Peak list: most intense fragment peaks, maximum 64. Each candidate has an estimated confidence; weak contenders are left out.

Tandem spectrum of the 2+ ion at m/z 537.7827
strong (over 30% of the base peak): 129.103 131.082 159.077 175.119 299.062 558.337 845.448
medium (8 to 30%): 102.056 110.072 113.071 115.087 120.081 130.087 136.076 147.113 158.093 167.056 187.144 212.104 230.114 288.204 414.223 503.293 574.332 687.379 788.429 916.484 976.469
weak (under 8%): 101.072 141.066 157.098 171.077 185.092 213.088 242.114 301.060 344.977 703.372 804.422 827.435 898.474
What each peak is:
131.082  a2
159.077  b2
558.337  y5
845.448  y8
175.119  y1
916.484  y9
687.379  y6
788.429  y7
212.104  b3-H2O
230.114  b3
414.223  y8-H2O(2+)
158.093  y1-NH3
288.204  y2
102.056  E immonium
898.474  y9-H2O
827.435  y8-H2O
141.066  b2-H2O
Leading candidate: SAAGTEGNVLR
Posterior probability: 0.99
Runners-up: none found
Molecular formula: C43H75N15O17
Mass error: +4.0 ppm
Cleavages seen: 7 of 10
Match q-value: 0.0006

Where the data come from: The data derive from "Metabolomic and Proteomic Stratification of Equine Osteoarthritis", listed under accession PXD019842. The biological source of the sample is Equus caballus. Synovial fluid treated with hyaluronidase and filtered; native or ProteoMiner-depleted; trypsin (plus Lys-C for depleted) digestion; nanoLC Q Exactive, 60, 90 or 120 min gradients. Experimental condition: material: synovial fluid; extract: native (no depletion). Digestion: trypsin. The instrument in this experiment was Q Exactive.